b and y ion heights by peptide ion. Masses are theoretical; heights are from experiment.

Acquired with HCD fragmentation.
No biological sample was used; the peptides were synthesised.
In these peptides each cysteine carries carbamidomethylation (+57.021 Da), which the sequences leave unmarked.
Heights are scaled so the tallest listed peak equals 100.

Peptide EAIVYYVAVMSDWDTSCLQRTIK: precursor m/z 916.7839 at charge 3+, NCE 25
mz=201.09 | i=27 | ion=b2;
mz=314.17 | i=35 | ion=b3;
mz=413.24 | i=26 | ion=b4;
mz=576.30 | i=12 | ion=b5;
mz=704.36 | i=8 | ion=y11²⁺;
mz=739.37 | i=8 | ion=b6;
mz=805.39 | i=20 | ion=y13²⁺;
mz=870.91 | i=22 | ion=y14²⁺;
mz=920.44 | i=34 | ion=y15²⁺;
mz=955.96 | i=70 | ion=y16²⁺;
mz=1005.49 | i=78 | ion=y17²⁺;
mz=1087.02 | i=74 | ion=y18²⁺;
mz=1168.56 | i=100 | ion=y19²⁺;
mz=1218.09 | i=66 | ion=y20²⁺;
mz=1274.63 | i=13 | ion=y21²⁺

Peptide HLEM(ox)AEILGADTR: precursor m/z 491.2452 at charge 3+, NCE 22
mz=175.12 | i=1 | ion=y1;
mz=231.62 | i=1 | ion=y4²⁺;
mz=251.15 | i=1 | ion=b2;
mz=260.13 | i=1 | ion=y5²⁺;
mz=264.12 | i=3 | ion=b4²⁺;
mz=276.17 | i=14 | ion=y2;
mz=299.64 | i=3 | ion=b5²⁺;
mz=316.67 | i=17 | ion=y6²⁺;
mz=364.16 | i=27 | ion=b6²⁺;
mz=373.21 | i=3 | ion=y7²⁺;
mz=380.19 | i=1 | ion=b3;
mz=391.19 | i=5 | ion=y3;
mz=420.70 | i=15 | ion=b7²⁺;
mz=437.74 | i=1 | ion=y8²⁺;
mz=462.23 | i=9 | ion=y4;
mz=477.24 | i=5 | ion=b8²⁺;
mz=505.75 | i=3 | ion=b9²⁺;
mz=519.25 | i=100 | ion=y5;
mz=527.23 | i=5 | ion=b4;
mz=598.27 | i=10 | ion=b5;
mz=632.34 | i=32 | ion=y6;
mz=727.31 | i=37 | ion=b6;
mz=745.42 | i=9 | ion=y7;
mz=840.39 | i=39 | ion=b7;
mz=874.46 | i=1 | ion=y8;
mz=953.48 | i=1 | ion=b8;
mz=1010.50 | i=1 | ion=b9

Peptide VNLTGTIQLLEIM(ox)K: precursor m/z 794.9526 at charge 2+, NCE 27
mz=147.11 | i=11 | ion=y1;
mz=214.12 | i=100 | ion=b2;
mz=294.15 | i=35 | ion=y2;
mz=327.20 | i=34 | ion=b3;
mz=407.23 | i=36 | ion=y3;
mz=428.25 | i=20 | ion=b4;
mz=485.27 | i=5 | ion=b5;
mz=536.27 | i=51 | ion=y4;
mz=586.32 | i=4 | ion=b6;
mz=631.85 | i=5 | ion=y11²⁺;
mz=649.36 | i=28 | ion=y5;
mz=688.40 | i=14 | ion=y12²⁺;
mz=699.40 | i=6 | ion=b7;
mz=745.42 | i=3 | ion=y13²⁺;
mz=762.44 | i=29 | ion=y6;
mz=827.46 | i=7 | ion=b8;
mz=890.50 | i=39 | ion=y7;
mz=940.55 | i=11 | ion=b9;
mz=1003.59 | i=26 | ion=y8;
mz=1053.63 | i=6 | ion=b10;
mz=1104.63 | i=15 | ion=y9;
mz=1161.65 | i=69 | ion=y10;
mz=1182.67 | i=5 | ion=b11;
mz=1262.70 | i=61 | ion=y11;
mz=1295.76 | i=3 | ion=b12;
mz=1375.79 | i=19 | ion=y12;
mz=1489.83 | i=2 | ion=y13

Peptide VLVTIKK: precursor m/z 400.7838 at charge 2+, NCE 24
mz=147.11 | i=5 | ion=y1;
mz=213.16 | i=45 | ion=b2;
mz=275.21 | i=5 | ion=y2;
mz=294.71 | i=7 | ion=y5²⁺;
mz=312.23 | i=4 | ion=b3;
mz=351.25 | i=11 | ion=y6²⁺;
mz=388.29 | i=4 | ion=y3;
mz=413.28 | i=2 | ion=b4;
mz=489.34 | i=25 | ion=y4;
mz=526.36 | i=1 | ion=b5;
mz=588.41 | i=100 | ion=y5;
mz=701.49 | i=26 | ion=y6

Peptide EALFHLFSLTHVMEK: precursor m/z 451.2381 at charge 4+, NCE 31
mz=147.11 | i=40 | ion=y1;
mz=201.09 | i=2 | ion=b2;
mz=276.16 | i=14 | ion=y2;
mz=322.17 | i=25 | ion=y5²⁺;
mz=372.69 | i=25 | ion=y6²⁺;
mz=407.20 | i=28 | ion=y3;
mz=429.23 | i=10 | ion=y7²⁺;
mz=429.73 | i=2 | ion=b7²⁺;
mz=447.90 | i=100 | ion=y11³⁺;
mz=472.75 | i=34 | ion=y8²⁺;
mz=473.25 | i=16 | ion=b8²⁺;
mz=496.93 | i=91 | ion=y12³⁺;
mz=506.26 | i=44 | ion=y4;
mz=534.62 | i=19 | ion=y13³⁺;
mz=546.28 | i=44 | ion=y9²⁺;
mz=558.30 | i=4 | ion=y14³⁺;
mz=602.82 | i=45 | ion=y10²⁺;
mz=643.32 | i=32 | ion=y5;
mz=671.35 | i=32 | ion=y11²⁺;
mz=744.37 | i=42 | ion=y6;
mz=744.89 | i=3 | ion=y12²⁺;
mz=828.42 | i=4 | ion=b14²⁺;
mz=857.45 | i=11 | ion=y7;
mz=858.45 | i=4 | ion=b7;
mz=944.49 | i=30 | ion=y8;
mz=945.48 | i=16 | ion=b8;
mz=1091.56 | i=15 | ion=y9;
mz=1204.64 | i=3 | ion=y10